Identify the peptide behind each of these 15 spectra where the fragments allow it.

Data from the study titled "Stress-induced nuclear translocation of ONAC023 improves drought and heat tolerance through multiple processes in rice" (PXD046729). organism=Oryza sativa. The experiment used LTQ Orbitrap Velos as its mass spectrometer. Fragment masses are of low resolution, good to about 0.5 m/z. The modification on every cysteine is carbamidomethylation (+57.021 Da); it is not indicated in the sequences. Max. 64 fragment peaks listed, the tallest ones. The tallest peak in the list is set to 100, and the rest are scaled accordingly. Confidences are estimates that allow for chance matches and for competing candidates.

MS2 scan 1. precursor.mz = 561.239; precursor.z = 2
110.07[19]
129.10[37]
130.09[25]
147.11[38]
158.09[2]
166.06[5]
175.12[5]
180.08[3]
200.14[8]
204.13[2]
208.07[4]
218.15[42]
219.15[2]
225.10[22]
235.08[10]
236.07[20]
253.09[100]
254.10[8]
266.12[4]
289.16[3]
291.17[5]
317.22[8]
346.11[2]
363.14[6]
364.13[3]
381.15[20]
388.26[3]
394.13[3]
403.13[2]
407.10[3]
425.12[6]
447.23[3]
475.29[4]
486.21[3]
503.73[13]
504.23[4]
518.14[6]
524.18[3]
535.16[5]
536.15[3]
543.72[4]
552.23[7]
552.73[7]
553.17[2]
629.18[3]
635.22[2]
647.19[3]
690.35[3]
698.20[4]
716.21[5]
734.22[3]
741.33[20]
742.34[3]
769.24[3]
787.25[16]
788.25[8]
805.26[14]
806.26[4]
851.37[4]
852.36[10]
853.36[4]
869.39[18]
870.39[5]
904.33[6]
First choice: none found

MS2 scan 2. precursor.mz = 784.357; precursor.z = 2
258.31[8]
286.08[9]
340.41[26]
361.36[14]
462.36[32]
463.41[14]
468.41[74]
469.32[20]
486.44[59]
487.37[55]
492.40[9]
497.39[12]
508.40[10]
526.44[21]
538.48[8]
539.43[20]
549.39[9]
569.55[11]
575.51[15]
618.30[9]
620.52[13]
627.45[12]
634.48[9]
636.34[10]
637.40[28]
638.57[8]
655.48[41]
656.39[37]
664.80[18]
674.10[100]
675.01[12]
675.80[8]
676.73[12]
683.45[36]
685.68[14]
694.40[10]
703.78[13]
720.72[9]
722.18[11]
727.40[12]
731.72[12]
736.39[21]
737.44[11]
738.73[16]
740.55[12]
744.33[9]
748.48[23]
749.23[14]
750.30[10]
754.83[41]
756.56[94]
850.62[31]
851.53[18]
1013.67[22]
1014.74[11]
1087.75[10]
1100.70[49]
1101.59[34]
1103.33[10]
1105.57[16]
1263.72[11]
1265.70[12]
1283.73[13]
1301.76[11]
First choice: unidentified

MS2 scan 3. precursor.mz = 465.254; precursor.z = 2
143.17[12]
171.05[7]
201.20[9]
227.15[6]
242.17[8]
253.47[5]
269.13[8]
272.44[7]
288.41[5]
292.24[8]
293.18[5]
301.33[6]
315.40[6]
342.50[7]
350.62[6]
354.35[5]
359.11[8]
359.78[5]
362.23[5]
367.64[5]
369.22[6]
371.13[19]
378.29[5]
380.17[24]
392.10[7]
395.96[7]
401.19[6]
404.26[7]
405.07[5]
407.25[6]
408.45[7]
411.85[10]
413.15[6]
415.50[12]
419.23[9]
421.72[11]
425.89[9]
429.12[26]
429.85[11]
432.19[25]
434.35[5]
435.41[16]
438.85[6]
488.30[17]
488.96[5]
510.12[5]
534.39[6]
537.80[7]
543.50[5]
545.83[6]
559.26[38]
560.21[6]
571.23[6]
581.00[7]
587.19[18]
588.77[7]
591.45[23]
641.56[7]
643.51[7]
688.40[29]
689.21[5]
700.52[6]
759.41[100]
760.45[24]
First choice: K(+42.01)AEEAAIR
Probability correct: 65%
Also possible: (+42.01)-KAEEAAIR (30%)
Same sequence; the site is what is uncertain.
What each peak is (first sequence): [(359.11, "y3"), (559.26, "y5"), (688.40, "y6"), (759.41, "y7"), (380.17, "y7++"), (242.17, "b2"), (371.13, "b3"), (571.23, "b5"), (413.15, "y4-NH3"), (143.17, "a1"), (560.21, "y5 M+1"), (689.21, "y6 M+1"), (760.45, "y7 M+1")]

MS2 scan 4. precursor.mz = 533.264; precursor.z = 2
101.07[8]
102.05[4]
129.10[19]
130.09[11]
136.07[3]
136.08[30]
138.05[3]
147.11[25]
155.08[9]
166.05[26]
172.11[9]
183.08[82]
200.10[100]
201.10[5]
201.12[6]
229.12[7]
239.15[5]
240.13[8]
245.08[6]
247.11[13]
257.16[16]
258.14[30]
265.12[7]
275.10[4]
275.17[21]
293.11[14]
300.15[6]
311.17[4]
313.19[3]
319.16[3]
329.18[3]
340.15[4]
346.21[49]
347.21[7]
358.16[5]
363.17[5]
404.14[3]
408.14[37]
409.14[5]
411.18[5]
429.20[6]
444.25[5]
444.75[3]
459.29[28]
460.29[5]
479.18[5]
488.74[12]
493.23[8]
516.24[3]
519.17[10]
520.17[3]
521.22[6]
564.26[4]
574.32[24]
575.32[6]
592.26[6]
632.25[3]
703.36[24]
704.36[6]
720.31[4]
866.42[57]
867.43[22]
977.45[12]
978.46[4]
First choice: SM(+15.99)QEEVAKK
Probability correct: 99%
Also possible: none close
Mods: oxidation on M2
Formula: C43H76N12O17S
Intensity explained: 26%
Backbone bonds with an ion: 5 of 8
What each peak is: [(147.11, "y1"), (275.17, "y2"), (346.21, "y3"), (574.32, "y5"), (703.36, "y6"), (363.17, "b3"), (720.31, "b6"), (129.10, "y1-H2O"), (257.16, "y2-H2O"), (258.14, "y2-NH3"), (329.18, "y3-NH3"), (575.32, "y5 M+1"), (704.36, "y6 M+1")]

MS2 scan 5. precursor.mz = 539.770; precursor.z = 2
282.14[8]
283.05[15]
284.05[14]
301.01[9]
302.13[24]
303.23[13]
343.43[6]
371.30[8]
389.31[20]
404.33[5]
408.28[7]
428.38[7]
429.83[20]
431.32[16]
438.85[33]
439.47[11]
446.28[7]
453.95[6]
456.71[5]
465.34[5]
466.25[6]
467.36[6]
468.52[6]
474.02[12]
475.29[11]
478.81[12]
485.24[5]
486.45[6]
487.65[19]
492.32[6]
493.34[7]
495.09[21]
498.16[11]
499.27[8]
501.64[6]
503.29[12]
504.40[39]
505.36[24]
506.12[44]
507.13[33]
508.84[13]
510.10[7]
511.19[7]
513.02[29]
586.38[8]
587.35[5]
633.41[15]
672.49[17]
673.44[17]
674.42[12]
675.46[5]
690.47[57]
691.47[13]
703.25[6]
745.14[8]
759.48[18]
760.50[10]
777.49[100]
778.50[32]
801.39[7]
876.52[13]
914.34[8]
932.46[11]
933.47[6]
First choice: AMWGGHHIK(+42.01)
Probability correct: 99%
Also possible: none close
Mods: acetylation on K9
Formula: C49H71N15O11S
Intensity explained: 46%
Backbone bonds with an ion: 7 of 8
What each peak is: [(302.13, "y2"), (439.47, "y3"), (633.41, "y5"), (690.47, "y6"), (876.52, "y7"), (438.85, "y7++"), (504.40, "y8++"), (389.31, "b3"), (446.28, "b4"), (503.29, "b5"), (777.49, "b7"), (673.44, "y6-NH3"), (371.30, "b3-H2O"), (428.38, "b4-H2O"), (485.24, "b5-H2O"), (759.48, "b7-H2O"), (691.47, "y6 M+1"), (760.50, "b7-H2O M+1"), (778.50, "b7 M+1")]

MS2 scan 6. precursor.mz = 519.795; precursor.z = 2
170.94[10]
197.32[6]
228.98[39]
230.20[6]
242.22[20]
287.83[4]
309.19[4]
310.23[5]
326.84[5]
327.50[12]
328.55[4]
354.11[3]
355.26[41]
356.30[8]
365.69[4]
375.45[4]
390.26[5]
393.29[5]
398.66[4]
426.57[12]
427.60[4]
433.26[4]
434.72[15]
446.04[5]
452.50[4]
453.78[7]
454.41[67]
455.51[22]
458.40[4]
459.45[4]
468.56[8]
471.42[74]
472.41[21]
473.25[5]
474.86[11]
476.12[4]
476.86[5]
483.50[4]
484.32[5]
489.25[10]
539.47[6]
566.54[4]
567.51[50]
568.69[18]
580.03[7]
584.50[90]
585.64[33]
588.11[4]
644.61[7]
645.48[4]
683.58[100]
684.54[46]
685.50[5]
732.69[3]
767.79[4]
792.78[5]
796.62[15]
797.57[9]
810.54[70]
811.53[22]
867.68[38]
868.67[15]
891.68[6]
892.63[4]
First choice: no reliable match

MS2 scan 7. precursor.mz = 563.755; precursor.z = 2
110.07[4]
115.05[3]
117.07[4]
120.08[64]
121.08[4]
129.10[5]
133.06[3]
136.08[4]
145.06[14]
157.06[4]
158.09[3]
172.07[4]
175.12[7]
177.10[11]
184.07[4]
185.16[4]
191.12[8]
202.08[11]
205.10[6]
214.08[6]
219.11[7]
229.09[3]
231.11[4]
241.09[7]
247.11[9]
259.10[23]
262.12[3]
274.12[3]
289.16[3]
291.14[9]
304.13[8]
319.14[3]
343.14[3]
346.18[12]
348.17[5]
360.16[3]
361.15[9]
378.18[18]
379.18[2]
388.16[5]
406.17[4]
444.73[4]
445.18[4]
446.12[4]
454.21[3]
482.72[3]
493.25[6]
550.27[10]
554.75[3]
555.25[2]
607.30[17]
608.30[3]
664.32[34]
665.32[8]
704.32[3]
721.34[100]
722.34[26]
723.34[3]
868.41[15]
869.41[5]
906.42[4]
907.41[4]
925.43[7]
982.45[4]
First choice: QKM(+15.99)NDMGER with an M+2 precursor
Probability correct: 95%
Also possible: none close
Mods: oxidation on M3
Formula: C42H73N15O17S2
Intensity explained: 34%
Backbone bonds with an ion: 5 of 8
What each peak is: [(175.12, "y1"), (247.11, "y4++"), (607.30, "y5"), (721.34, "y6"), (868.41, "y7"), (343.14, "y3-H2O"), (704.32, "y6-NH3"), (229.09, "a2"), (361.15, "y3 or y6++"), (608.30, "y5 M+1"), (722.34, "y6 M+1"), (869.41, "y7 M+1")]

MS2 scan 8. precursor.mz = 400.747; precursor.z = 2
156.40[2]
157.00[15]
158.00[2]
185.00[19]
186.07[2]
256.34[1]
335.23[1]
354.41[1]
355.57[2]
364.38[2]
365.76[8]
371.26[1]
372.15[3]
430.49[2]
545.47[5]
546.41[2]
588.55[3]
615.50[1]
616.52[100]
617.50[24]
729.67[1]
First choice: ALADK(+42.01)LK
Probability correct: 90%
Also possible: ALADKLK(+42.01) (10%)
Same sequence; the site is what is uncertain.
Mods: acetylation on K5
Formula: C36H65N9O11
Intensity explained: 84%
Backbone bonds with an ion: 2 of 6
What each peak is (first sequence): [(545.47, "y4"), (616.52, "y5"), (185.00, "b2"), (157.00, "a2"), (546.41, "y4 M+1"), (617.50, "y5 M+1")]

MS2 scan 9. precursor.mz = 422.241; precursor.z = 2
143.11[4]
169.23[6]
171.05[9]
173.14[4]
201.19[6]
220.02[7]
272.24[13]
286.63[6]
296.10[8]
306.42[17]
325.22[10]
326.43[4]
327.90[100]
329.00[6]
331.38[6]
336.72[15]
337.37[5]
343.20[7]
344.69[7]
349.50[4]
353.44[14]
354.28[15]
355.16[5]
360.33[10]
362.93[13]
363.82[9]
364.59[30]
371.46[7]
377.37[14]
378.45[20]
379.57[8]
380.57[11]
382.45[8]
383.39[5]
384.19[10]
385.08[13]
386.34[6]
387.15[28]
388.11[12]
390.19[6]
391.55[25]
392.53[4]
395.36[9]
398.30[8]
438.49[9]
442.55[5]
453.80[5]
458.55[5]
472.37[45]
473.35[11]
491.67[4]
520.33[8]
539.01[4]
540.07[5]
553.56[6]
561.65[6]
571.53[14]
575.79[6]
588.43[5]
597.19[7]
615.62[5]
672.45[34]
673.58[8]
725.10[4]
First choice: no peptide assigned

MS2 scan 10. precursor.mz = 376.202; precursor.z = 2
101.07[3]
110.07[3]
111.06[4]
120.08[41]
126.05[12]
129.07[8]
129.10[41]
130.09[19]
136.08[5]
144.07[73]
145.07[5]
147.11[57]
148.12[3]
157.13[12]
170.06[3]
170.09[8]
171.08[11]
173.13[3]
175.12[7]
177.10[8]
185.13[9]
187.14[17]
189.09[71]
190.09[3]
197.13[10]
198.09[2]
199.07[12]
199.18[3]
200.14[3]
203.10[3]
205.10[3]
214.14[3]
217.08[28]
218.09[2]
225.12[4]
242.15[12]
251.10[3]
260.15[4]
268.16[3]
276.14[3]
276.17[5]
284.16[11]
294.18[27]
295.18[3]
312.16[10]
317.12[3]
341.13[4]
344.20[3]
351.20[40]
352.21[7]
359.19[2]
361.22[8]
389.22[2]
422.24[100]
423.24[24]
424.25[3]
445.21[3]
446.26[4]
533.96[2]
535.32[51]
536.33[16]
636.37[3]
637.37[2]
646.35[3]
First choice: VDLAGM(+15.99)K with an M+2 precursor
Probability correct: 99%
Also possible: none close
Mods: oxidation on M6
Formula: C31H56N8O11S
Intensity explained: 46%
Backbone bonds with an ion: 5 of 6
What each peak is: [(147.11, "y1"), (294.18, "y2"), (351.20, "y3"), (422.24, "y4"), (535.32, "y5"), (129.10, "y1-H2O"), (276.17, "y2-H2O"), (197.13, "b2-H2O"), (187.14, "a2"), (352.21, "y3 M+1"), (423.24, "y4 M+1"), (536.33, "y5 M+1")]

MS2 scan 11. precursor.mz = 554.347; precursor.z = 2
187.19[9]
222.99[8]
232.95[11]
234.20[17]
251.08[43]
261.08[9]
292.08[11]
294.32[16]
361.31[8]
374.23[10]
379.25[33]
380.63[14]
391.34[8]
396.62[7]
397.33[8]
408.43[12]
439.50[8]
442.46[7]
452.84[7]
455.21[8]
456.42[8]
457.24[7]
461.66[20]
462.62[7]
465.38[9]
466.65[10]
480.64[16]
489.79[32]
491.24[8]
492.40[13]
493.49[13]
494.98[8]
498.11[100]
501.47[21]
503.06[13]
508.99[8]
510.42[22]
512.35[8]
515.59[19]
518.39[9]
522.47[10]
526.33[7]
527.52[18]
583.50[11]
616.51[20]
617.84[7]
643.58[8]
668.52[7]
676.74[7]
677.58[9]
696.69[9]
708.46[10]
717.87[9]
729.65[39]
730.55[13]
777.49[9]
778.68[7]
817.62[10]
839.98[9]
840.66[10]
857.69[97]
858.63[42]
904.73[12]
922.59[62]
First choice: LHKLLEK(+42.01)GK
Probability correct: 99%
Also possible: none close
Mods: acetylation on K7
Formula: C51H90N14O13
Intensity explained: 43%
Backbone bonds with an ion: 6 of 8
What each peak is: [(374.23, "y3"), (616.51, "y5"), (729.65, "y6"), (857.69, "y7"), (498.11, "y8++"), (251.08, "b2"), (379.25, "b3"), (492.40, "b4"), (904.73, "b7"), (187.19, "y2-NH3"), (840.66, "y7-NH3"), (361.31, "b3-H2O"), (730.55, "y6 M+1"), (858.63, "y7 M+1")]

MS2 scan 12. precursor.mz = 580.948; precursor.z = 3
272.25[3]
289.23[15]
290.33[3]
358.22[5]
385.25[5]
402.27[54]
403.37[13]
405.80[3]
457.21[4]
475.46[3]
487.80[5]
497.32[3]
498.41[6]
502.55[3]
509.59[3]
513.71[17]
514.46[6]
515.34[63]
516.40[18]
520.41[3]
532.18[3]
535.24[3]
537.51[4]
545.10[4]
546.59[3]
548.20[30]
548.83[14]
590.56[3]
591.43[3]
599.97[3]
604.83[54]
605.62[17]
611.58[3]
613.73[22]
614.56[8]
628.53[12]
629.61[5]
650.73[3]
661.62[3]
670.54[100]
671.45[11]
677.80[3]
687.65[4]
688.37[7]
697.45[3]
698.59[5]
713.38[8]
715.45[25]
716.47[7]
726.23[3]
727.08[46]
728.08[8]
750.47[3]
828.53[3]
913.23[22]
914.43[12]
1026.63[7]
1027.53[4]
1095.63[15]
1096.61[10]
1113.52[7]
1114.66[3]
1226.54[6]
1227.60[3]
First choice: no peptide assigned

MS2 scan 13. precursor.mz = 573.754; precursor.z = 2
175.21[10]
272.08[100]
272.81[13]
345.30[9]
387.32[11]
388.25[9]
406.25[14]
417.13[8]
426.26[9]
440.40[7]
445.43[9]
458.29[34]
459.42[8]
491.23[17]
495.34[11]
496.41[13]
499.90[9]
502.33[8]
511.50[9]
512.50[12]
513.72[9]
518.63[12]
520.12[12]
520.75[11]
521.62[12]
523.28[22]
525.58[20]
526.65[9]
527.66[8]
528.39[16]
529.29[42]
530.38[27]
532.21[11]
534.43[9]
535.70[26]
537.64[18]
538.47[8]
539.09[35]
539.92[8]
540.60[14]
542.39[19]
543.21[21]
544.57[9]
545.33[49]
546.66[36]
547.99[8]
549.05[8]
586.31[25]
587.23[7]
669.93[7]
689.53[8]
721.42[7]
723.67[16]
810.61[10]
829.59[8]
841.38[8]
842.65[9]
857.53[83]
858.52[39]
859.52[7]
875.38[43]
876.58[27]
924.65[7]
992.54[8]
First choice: (+42.01)-M(+15.99)VFT(+79.97)EKPR with an M+1 precursor
Probability correct: 99%
Also possible: none close
Mods: acetylation on the N-terminus, oxidation on M1 and phosphorylation on T4
Formula: C47H77N12O17PS
Intensity explained: 24%
Backbone bonds with an ion: 4 of 7
What each peak is: [(175.21, "y1"), (272.08, "y2"), (529.29, "y4"), (857.53, "y6"), (858.52, "y6 M+1")]

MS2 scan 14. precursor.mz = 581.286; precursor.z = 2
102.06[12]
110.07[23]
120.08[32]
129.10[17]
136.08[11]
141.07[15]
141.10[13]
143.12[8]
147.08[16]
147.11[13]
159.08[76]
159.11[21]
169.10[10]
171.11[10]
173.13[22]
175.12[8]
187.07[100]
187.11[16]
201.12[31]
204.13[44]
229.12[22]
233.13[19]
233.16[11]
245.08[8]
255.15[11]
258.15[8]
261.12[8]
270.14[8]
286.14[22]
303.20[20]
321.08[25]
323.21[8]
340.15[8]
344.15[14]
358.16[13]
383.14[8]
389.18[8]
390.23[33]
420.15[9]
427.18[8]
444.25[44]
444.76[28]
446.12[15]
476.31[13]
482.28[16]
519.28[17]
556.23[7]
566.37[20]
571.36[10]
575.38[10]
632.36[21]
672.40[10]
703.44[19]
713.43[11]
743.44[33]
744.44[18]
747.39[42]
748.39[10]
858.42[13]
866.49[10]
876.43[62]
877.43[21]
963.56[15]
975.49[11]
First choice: no reliable match

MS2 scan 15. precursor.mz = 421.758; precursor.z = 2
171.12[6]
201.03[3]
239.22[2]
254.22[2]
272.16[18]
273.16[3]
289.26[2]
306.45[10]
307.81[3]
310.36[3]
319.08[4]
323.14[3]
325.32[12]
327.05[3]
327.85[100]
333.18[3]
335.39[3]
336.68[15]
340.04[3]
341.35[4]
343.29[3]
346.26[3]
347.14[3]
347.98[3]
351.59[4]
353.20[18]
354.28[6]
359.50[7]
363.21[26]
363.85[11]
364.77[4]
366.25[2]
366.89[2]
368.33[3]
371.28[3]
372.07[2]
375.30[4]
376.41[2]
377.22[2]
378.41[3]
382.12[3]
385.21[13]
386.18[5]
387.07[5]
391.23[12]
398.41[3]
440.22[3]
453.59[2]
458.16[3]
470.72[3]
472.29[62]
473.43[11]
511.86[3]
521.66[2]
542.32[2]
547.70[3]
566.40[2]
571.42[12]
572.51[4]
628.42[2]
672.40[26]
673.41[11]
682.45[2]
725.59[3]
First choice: K(+42.01)TVVTPR
Probability correct: 85%
Also possible: (+42.01)-KTVVTPR (10%)
Same sequence; the site is what is uncertain.
Mods: acetylation on K1
Formula: C37H67N11O11
Intensity explained: 55%
Backbone bonds with an ion: 2 of 6
What each peak is (first sequence): [(472.29, "y4"), (672.40, "y6"), (336.68, "y6++"), (371.28, "b3"), (327.85, "y6-H2O++"), (353.20, "b3-H2O"), (343.29, "a3"), (272.16, "b2 or y2"), (571.42, "y5 or b5"), (473.43, "y4 M+1"), (673.41, "y6 M+1")]